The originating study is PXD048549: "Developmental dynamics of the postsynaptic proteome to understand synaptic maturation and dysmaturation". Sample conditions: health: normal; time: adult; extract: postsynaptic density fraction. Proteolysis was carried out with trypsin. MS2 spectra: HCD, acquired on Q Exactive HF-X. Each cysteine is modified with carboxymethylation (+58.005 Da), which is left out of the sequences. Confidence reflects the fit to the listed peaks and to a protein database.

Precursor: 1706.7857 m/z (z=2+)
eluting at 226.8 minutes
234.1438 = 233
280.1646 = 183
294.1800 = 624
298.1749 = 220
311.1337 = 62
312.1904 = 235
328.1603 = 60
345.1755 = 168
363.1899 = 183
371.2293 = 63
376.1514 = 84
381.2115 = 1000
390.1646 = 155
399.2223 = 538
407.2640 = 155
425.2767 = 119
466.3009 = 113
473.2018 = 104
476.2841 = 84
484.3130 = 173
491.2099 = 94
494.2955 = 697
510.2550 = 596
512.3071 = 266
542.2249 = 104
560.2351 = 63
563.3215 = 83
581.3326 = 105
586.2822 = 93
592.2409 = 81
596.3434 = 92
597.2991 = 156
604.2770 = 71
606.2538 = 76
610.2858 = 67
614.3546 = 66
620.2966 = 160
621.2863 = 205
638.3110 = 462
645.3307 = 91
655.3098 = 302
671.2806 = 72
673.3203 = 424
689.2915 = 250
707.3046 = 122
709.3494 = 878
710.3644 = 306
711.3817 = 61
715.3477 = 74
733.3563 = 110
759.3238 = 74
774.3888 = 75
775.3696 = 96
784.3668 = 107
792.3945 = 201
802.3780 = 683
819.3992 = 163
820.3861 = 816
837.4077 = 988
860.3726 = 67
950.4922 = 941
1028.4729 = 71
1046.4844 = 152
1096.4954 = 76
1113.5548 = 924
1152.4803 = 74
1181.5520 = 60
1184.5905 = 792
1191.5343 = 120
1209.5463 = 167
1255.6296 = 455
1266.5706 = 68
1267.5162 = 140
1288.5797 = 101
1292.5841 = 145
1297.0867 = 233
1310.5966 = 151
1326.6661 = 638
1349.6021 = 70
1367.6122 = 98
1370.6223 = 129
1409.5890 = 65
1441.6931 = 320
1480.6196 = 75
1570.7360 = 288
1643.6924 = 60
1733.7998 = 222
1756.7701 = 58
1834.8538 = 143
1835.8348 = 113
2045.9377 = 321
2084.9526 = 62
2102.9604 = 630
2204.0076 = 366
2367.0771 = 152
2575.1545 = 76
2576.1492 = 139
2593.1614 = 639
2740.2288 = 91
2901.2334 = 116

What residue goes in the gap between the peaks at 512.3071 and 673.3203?
Between the peaks lies a gap of 161.0132, matching cysteine (C) with carboxymethylation, for which the residue mass is 161.0147.

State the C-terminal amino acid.
Lysine, i.e. K.

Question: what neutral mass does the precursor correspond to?
3411.557 Da; that is (m/z − 1.00728) times 2.

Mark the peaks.
y2	234.1438
b3-H2O	280.1646
internal-PLT-H2O	294.1800
b3	298.1749
internal-PLT	312.1904
internal-QAQ	328.1603
y3-H2O	345.1755
y3	363.1899
a4	371.2293
internal-TIC	376.1514
b4-H2O	381.2115
internal-PEY	390.1646
b4	399.2223
internal-PLTI	425.2767
a5	484.3130
internal-PEYT	491.2099
b5-H2O	494.2955
y4	510.2550
b5	512.3071
y5-H2O	620.2966
y5-NH3	621.2863
y5	638.3110
a6	645.3307
b6-H2O	655.3098
b6	673.3203
y6	709.3494
internal-PLTICF	733.3563
a7	792.3945
b7-H2O	802.3780
y7-H2O	819.3992
b7	820.3861
y7	837.4077
y8	950.4922
b9-H2O	1028.4729
b9	1046.4844
y9	1113.5548
a10	1181.5520
y10	1184.5905
b10-H2O	1191.5343
b10	1209.5463
y11	1255.6296
y23-NH3++	1288.5797
b11-H2O	1292.5841
y23++	1297.0867
b11	1310.5966
y12	1326.6661
b12-H2O	1349.6021
b12	1367.6122
y24++	1370.6223
y13	1441.6931
y14	1570.7360
y15	1733.7998
y16	1834.8538
y18	2045.9377
y19-H2O	2084.9526
y19	2102.9604
y20	2204.0076
y21	2367.0771
y23-H2O	2575.1545
b23	2576.1492
y23	2593.1614
y24	2740.2288
y25	2901.2334

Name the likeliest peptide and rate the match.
{"SPLTICFPEYTGPNTYEDAAAYIQAQFESK": "very strong"}

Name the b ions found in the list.
b3, b4, b5, b6, b7, b9, b10, b11, b12 and b23.

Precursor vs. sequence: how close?
The calculated m/z equals 1706.7819; accordingly, the error equals +2.2 ppm.

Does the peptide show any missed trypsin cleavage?
Count: 0.

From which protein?
Guanine nucleotide-binding protein G(o) subunit alpha (GNAO1, A0A2R8P4V7, Callithrix jacchus), residues 282 to 311.